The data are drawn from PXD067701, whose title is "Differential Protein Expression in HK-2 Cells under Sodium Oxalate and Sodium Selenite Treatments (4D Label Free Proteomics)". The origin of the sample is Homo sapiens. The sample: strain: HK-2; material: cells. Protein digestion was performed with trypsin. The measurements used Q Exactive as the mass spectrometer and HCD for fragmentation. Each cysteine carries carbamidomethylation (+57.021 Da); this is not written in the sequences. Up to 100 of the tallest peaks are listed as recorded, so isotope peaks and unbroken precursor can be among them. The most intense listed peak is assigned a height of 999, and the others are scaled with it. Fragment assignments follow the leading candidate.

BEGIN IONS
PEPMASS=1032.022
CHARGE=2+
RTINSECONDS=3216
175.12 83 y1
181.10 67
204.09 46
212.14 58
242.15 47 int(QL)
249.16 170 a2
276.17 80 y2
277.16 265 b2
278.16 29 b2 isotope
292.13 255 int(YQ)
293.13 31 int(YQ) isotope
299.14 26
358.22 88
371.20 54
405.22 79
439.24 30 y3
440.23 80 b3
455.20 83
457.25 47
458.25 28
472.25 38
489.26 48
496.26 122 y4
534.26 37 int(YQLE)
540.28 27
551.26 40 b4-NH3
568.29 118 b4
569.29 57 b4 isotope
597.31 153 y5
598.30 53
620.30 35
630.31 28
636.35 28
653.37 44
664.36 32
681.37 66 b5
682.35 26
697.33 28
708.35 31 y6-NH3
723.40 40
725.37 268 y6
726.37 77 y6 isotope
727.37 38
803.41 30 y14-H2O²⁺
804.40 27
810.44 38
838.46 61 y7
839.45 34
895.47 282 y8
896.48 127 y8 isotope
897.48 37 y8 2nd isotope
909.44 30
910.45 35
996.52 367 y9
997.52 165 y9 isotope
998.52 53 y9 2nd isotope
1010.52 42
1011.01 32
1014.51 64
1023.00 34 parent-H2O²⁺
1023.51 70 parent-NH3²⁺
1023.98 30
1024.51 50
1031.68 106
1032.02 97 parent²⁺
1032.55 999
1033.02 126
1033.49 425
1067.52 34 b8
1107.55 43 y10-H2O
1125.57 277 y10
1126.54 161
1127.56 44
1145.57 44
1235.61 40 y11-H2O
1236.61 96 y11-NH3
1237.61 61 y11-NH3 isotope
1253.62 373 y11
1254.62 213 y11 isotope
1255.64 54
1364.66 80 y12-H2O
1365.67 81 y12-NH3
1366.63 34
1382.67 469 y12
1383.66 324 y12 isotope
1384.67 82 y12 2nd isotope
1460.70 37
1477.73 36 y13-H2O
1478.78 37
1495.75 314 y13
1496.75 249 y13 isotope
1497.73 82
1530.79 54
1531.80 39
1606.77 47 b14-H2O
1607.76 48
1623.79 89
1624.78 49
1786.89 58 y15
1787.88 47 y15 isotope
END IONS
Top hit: LYYQLEQETGIQTGYTR 99%
Calculated monoisotopic mass: 2062.0007 Da
Explained intensity: 62%
Protein: Pyruvate dehydrogenase phosphatase regulatory subunit, mitochondrial (PDPR, Q8NCN5)
Species: Homo sapiens
Neutral mass: 2062.029 Da
Order not shown by the fragments: L1-Y2